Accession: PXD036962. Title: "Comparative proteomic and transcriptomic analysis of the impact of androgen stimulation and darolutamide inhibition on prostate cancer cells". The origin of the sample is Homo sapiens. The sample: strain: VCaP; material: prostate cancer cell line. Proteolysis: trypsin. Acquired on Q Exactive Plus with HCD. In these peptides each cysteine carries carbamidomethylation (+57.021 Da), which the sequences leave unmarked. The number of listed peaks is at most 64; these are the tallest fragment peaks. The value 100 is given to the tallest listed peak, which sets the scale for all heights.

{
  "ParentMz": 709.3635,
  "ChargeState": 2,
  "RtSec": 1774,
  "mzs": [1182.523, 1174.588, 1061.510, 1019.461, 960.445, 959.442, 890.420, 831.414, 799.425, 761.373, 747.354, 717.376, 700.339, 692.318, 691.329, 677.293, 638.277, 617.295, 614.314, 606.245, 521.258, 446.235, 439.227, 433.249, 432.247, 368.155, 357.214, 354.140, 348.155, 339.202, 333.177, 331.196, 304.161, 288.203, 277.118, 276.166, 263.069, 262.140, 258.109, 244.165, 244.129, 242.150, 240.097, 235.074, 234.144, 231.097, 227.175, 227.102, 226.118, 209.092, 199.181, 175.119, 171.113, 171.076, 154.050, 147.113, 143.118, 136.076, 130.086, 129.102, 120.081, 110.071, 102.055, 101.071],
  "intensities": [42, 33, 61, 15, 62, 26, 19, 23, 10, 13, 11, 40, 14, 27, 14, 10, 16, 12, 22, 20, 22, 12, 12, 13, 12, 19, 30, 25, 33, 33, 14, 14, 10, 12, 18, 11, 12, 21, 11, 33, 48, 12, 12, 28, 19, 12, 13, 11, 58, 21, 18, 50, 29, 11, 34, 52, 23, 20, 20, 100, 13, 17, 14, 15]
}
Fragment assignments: y1 +K = 147.11; y3 +GE = 333.18; y5 +ST = 521.26; y7 +PV = 717.38; y8 +N = 831.41; y9 +E = 960.45; y10 +T = 1061.51; y11 +I = 1174.59; b2 +DK = 244.13; b3 +I = 357.21; y1-H2O = 129.10; y1-NH3 = 130.09; y7-NH3 = 700.34; b2-H2O = 226.12; b2-NH3 = 227.10; b3-H2O = 339.20; immonium E = 102.06
Best candidate: DKITENPVSTGEK [very strong, 99%]
Formula: C59H100N16O24; Calculated monoisotopic mass: 1416.7096 Da; Error: +2.0 ppm; Bonds covered: 8 of 12; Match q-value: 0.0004; Organism: Homo sapiens; Residues the ladder does not order: D1-K2, P7-V8, S9-T10, G11-E12